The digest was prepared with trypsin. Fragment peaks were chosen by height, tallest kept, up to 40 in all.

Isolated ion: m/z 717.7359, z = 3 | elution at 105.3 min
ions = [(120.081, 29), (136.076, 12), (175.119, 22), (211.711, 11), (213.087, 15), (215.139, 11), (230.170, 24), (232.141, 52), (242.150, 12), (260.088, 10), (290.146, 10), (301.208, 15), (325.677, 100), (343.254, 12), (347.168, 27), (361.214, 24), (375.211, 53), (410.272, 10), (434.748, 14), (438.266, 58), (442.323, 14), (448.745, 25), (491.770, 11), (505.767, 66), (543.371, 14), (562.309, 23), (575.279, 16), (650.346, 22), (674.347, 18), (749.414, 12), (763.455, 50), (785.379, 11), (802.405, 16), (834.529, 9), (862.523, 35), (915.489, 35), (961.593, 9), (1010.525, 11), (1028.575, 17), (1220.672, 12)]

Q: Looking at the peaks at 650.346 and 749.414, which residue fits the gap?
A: The residue mass of valine (V) is 99.068, which matches the gap of 99.068.

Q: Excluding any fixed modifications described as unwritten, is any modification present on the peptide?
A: Yes, the peptide has a TMT 6/10/11-plex tag on the N-terminus.

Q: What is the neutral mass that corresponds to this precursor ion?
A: From (m/z − 1.00728) × 3 we get 2150.186 Da.

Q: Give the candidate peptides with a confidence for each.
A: [+229.1629]-AHPDVFNLLLQVLDDGR
Posterior probability: 99%
Other contenders: -

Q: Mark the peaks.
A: 120.081 is F immonium | 175.119 is y1+ | 213.087 is PD internal | 230.170 is intact tag | 232.141 is y2+ | 242.150 is LQ internal | 301.208 is b1+ | 325.677 is b4++ | 347.168 is y3+ | 375.211 is b5++ | 410.272 is a2+ | 438.266 is b2+ | 448.745 is b6++ | 505.767 is b7++ | 562.309 is b8++ | 575.279 is y5+ | 650.346 is b4+ | 674.347 is y6+ | 749.414 is b5+ | 785.379 is y7-NH3+ | 802.405 is y7+ | 915.489 is y8+ | 1010.525 is b7+ | 1028.575 is y9+

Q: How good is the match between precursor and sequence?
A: The error is +8.0 ppm relative to the theoretical m/z of 717.7302.

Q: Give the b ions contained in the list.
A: b1, b2, b4, b5, b6, b7 and b8.

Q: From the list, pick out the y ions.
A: y1, y2, y3, y5, y6, y7, y8 and y9.

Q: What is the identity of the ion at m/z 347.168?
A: Peak m/z 347.168 -> y3+: the last 3 residues (DGR), charge 1+.